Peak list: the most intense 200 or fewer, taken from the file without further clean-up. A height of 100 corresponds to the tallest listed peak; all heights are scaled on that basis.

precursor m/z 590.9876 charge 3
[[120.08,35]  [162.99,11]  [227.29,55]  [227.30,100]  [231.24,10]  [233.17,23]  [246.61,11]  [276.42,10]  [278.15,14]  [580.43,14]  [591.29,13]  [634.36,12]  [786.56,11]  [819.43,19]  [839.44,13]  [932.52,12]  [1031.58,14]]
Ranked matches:
1. IFENHVVIGELLEMK	probable, 90%
Mods: none
Calculated monoisotopic mass: 1769.9386 Da
Cleavages seen: 5 of 14
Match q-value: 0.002
Order not shown by the fragments: I1-N4, H5-V6, G9-E13, M14-K15
Assigned peaks:
  120.08 Imm-F
  233.17 a2
  278.15 y2
  634.36 y11^2
  819.43 y7
  839.44 b7
  932.52 y8
  1031.58 y9

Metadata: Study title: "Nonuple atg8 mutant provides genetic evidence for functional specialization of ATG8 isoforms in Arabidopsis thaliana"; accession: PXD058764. Organism of origin: Arabidopsis thaliana. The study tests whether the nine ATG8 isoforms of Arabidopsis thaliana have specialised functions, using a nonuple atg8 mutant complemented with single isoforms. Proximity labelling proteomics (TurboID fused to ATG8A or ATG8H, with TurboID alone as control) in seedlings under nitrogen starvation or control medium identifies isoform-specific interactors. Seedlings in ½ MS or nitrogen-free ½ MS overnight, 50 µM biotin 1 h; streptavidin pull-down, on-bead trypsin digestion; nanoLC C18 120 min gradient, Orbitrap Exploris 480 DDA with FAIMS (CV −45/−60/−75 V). Sample conditions: strain: Col-0; material: seedlings, 7-day-old; extract: streptavidin pull-down of biotinylated proteins, on-bead trypsin digest. Enzyme: trypsin. Instrument = Orbitrap Exploris 480; fragmentation = HCD.